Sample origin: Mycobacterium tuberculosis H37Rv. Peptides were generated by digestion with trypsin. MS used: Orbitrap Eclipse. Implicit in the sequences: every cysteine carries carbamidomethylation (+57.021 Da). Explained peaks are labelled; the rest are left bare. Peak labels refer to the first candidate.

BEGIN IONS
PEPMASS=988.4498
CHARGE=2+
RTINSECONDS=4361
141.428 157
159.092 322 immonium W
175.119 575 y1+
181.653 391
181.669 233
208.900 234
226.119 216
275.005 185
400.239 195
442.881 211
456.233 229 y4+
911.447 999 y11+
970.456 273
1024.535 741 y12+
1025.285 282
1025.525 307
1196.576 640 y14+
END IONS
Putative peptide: WTDETFGDIGGAGGGVSGHR [0.90]
PTMs: none | Elemental formula: C84H122N26O30 | Calculated monoisotopic mass: 1974.8820 Da | Bonds covered: 5 of 19 | Precursor neutral mass: 1974.885 Da | Order taken from the database: W1-F6, G7-D8, G10-V16, S17-H19